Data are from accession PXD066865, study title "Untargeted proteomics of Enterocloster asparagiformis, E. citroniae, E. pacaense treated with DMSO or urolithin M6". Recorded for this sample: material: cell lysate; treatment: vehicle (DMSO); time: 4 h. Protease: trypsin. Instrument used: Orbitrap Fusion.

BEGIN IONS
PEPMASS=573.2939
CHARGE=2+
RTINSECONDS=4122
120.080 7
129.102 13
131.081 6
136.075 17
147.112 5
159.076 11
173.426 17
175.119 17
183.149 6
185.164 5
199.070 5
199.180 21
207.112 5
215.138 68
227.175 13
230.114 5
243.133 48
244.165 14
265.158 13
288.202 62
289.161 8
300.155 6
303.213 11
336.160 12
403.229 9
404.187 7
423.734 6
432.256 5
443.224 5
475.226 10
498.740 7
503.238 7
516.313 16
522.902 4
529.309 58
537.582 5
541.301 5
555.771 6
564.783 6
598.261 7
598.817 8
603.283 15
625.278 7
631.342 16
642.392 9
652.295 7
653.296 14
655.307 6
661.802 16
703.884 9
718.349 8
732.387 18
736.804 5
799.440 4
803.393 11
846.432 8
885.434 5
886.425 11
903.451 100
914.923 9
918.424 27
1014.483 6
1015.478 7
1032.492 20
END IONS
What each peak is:
  175.119 y1 +R
  288.202 y2 +I
  403.229 y3 +D
  516.313 y4 +L
  631.342 y5 +D
  732.387 y6 +T
  846.432 y7 +N
  903.451 y8 +G
  1032.492 y9 +E
  243.133 b2 +LE
  300.155 b3 +G
  885.434 y8-H2O
  886.425 y8-NH3
  443.224 y8-H2O(2+)
  1014.483 y9-H2O
  215.138 a2
  564.783 parent-NH3(2+)
Potential peptides:
* LEGNTDLDIR (prob. 99%)
Formula: C47H80N14O19
Theoretical neutral mass: 1144.5724 Da
Error: +0.7 ppm
Cleavages seen: 9 of 9
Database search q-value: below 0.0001
Observed mass: 1144.573 Da
Order taken from the database: none